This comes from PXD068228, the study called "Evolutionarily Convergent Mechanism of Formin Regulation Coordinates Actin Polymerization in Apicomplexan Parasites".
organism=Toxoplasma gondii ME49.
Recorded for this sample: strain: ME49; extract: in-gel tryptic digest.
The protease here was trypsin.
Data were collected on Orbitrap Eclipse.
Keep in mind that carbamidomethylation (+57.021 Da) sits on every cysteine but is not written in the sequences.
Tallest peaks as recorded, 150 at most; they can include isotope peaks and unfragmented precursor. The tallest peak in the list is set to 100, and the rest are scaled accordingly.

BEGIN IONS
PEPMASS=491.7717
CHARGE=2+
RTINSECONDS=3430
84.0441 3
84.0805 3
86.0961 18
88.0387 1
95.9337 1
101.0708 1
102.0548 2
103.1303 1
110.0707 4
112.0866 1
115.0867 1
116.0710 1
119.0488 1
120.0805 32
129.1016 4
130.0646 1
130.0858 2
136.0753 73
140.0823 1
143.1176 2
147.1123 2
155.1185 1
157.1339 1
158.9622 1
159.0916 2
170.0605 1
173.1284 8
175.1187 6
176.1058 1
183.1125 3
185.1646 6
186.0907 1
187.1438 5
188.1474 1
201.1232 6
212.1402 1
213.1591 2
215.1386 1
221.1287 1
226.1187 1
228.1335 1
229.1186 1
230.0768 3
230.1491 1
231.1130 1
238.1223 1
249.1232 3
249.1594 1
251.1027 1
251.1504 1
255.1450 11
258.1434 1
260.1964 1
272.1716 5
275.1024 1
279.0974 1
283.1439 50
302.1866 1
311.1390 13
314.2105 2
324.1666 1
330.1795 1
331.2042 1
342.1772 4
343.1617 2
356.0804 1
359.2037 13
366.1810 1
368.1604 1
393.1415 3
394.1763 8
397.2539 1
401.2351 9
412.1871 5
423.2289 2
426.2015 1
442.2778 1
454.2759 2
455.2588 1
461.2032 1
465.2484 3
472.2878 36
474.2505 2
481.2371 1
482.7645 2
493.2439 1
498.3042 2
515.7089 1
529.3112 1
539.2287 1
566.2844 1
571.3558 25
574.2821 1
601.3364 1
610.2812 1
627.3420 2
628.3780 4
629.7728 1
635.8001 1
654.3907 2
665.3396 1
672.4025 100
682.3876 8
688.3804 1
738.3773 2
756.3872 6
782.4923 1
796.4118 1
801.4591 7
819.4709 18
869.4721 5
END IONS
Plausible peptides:
- YFTVLSPR | high
Modifications: none
Calculated mass: 981.5284 Da
Cleavages seen: 7 of 7
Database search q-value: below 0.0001
Protein's organism: Toxoplasma gondii
Observed mass: 981.529 Da
Residues whose order the peaks leave open: none
Peak annotations: 672.4025 y6, 136.0753 Y immonium, 283.1439 a2, 472.2878 y4, 120.0805 F immonium, 571.3558 y5, 86.0961 L/I immonium, 819.4709 y7, 311.1390 b2, 359.2037 y3, 255.1450 y2-NH3, 401.2351 y7-H2O++, 394.1763 b3-H2O, 173.1284 int TV-CO, 801.4591 y7-H2O, 201.1232 int TV, 185.1646 int VL-CO, 175.1187 y1, 272.1716 y2, 412.1871 b3, 342.1772 y3-NH3, 249.1232 int FT, 183.1125 int TV-H2O, 654.3907 y6-H2O, 213.1591 int VL, 454.2759 y4-H2O, 482.7645 p-H2O++, 221.1287 int FT-CO, 231.1130 int FT-H2O, 228.1335 y4-NH3++, 455.2588 y4-NH3, 112.0866 R-NH3 immonium